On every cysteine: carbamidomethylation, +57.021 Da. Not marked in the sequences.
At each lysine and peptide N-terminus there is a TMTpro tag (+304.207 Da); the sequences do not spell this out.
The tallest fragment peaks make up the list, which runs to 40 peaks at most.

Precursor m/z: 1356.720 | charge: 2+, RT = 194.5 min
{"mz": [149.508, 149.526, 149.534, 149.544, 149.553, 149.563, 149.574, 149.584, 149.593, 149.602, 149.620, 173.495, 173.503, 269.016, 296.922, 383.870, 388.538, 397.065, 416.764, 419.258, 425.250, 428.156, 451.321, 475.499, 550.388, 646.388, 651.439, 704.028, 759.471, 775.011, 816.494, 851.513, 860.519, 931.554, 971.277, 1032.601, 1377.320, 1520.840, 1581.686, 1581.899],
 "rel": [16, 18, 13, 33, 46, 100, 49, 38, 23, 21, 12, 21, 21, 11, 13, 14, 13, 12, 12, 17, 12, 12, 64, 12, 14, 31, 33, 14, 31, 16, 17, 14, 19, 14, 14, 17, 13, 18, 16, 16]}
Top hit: GGINLTATCPQSELDAETVK (very high)
Formula: C103[13C]14H196N26[15N]4O40S
Theoretical neutral mass: 2711.4297 Da
Explained intensity: 28%
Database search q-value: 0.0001
Protein: Developmentally-regulated GTP-binding protein 1 (Drg1, P32233)
Residues: 187-206
Protein's organism: Mus musculus
Precursor neutral mass: 2711.425 Da
Residues the ladder does not order: G1-G2, I3-N4, C9-D15, A16-E17
Annotated peaks:
mz,ion
451.321,y1
651.439,y3
646.388,b4
759.471,b5
860.519,b6
1032.601,b8
419.258,b2
550.388,y2
851.513,y5
931.554,b7

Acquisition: The material is from Mus musculus. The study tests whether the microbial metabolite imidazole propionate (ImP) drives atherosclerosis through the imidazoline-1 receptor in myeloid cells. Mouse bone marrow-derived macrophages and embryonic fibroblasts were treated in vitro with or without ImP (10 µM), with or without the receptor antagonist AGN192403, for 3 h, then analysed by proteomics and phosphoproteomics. The proteins were cleaved with trypsin. Measured on Orbitrap Fusion (HCD).